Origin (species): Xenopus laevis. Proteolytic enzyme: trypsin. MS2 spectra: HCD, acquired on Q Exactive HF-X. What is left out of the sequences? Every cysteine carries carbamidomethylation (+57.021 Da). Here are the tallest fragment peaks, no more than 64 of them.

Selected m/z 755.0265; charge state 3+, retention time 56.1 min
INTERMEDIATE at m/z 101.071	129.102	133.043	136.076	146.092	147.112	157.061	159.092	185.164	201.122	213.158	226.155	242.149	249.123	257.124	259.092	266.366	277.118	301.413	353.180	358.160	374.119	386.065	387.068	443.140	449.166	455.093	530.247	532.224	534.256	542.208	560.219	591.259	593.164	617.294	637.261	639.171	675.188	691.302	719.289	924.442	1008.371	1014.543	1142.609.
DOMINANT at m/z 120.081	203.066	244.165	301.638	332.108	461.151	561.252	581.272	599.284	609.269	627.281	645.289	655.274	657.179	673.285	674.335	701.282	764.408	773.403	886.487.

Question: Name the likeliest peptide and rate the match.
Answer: SDEEVFEGDIQQLVISDDPK
Reliability: 0.99
Other candidates: none close

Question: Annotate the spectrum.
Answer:
m/z 147.112: y1 +K
m/z 244.165: y2 +P
m/z 561.252: y5 +SDD
m/z 674.335: y6 +I
m/z 773.403: y7 +V
m/z 886.487: y8 +L
m/z 1014.543: y9 +Q
m/z 1142.609: y10 +Q
m/z 203.066: b2 +SD
m/z 332.108: b3 +E
m/z 461.151: b4 +E
m/z 560.219: b5 +V
m/z 1008.371: b9
m/z 129.102: y1-H2O
m/z 226.155: y2-H2O
m/z 443.140: b4-H2O
m/z 542.208: b5-H2O
m/z 532.224: a5
m/z 358.160: internal EEV
m/z 374.119: internal DEE
m/z 449.166: internal FEGD
m/z 101.071: imm(Q)
m/z 120.081: imm(F)

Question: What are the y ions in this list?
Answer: y1, y2, y5, y6, y7, y8, y9 and y10.

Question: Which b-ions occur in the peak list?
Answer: b2, b3, b4, b5 and b9.

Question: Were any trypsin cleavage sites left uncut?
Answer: No missed cleavages.